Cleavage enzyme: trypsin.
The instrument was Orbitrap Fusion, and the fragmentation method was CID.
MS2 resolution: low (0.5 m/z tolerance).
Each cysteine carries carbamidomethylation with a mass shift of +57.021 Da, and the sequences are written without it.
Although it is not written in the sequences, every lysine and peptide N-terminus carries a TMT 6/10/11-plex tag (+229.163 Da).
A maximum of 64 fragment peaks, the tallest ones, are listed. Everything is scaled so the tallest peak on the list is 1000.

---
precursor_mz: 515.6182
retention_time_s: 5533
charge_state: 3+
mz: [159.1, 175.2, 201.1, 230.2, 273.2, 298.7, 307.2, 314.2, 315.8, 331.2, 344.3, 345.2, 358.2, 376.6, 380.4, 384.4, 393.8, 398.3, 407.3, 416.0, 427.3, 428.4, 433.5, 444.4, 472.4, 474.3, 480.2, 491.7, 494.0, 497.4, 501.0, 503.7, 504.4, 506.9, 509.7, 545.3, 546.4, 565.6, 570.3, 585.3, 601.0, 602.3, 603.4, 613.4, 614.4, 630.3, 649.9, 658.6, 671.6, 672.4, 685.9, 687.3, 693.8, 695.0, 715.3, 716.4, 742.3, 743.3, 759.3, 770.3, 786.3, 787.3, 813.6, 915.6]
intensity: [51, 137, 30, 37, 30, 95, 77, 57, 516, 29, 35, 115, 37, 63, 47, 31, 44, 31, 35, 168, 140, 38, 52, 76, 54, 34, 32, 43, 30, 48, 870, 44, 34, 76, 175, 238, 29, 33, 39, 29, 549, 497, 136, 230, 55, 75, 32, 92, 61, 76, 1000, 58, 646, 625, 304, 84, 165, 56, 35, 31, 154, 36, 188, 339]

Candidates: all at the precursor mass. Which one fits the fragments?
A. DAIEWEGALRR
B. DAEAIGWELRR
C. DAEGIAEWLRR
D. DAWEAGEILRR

C.

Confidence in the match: confident
Annotation: y1 at 175.2 | y2 at 331.2 | y3 at 444.4 | y4 at 630.3 | y4²⁺ at 315.8 | y5²⁺ at 380.4 | y6²⁺ at 416.0 | y7²⁺ at 472.4 | y8²⁺ at 501.0 | y9²⁺ at 565.6 | y10²⁺ at 601.0 | b1 at 345.2 | b3 at 545.3 | b4 at 602.3 | b5 at 715.3 | b5²⁺ at 358.2 | b6 at 786.3 | b7 at 915.6 | b10²⁺ at 685.9 | y2-NH3 at 314.2 | y3-NH3 at 427.3 | y4-NH3 at 613.4 | precursor-H2O³⁺ at 509.7 | imm. W at 159.1 | y3-NH3 M+1 at 428.4 | b3 M+1 at 546.4 | b4 M+1 at 603.4 | y4-NH3 M+1 at 614.4 | b5 M+1 at 716.4 | b6 M+1 at 787.3